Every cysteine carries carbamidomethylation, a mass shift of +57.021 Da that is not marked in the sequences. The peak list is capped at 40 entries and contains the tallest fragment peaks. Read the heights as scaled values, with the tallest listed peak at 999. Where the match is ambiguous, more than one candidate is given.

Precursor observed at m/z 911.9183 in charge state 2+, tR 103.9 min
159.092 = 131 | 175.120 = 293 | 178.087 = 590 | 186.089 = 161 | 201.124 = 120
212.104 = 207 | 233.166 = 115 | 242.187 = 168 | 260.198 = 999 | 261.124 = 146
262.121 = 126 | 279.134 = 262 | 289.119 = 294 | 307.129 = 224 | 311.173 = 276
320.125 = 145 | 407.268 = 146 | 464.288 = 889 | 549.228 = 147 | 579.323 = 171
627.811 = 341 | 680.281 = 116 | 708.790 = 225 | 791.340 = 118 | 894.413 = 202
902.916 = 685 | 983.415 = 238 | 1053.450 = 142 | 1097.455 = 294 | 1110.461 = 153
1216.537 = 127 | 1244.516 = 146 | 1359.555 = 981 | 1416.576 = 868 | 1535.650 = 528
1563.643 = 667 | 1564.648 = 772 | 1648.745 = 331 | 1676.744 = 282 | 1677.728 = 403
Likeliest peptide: (ac)-YTFDREENFDGFLK
Est. probability: 0.80
Neutral mass: 1821.822 Da
Annotation: a1 at 178.09, y2-H2O at 242.19, y2 at 260.20, internal NF at 262.12, a2 at 279.13, b2-H2O at 289.12, b2 at 307.13, internal FDG at 320.13, y3 at 407.27, y4 at 464.29, b8 2+ at 549.23, y5 at 579.32, y10 2+ at 627.81, b10 2+ at 680.28, b11 2+ at 708.79, precursor-H2O 2+ at 902.92, b7 at 983.42, b8 at 1097.46, a9 at 1216.54, b9 at 1244.52, b10 at 1359.56, b11 at 1416.58, a12 at 1535.65, b12 at 1563.64, b12 iso1 at 1564.65, b13 at 1676.74

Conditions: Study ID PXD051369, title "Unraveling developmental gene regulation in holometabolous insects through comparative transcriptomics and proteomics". Source organism: Bombyx mori. Developmental time course of the silkworm Bombyx mori covering egg, larval, pupal and adult stages, profiled by paired proteomics and 3' RNA-seq from the same whole-animal samples. Five pooled replicates per timepoint were measured by label-free single-shot proteomics to characterise stage-specific protein dynamics and compare them with transcripts and with Drosophila melanogaster. Sample conditions: material: whole animal; time: pupa, day 3 post-pupation; stage: pupa. Protein digestion was performed with trypsin. Spectra were recorded on Orbitrap Exploris 480 using HCD fragmentation.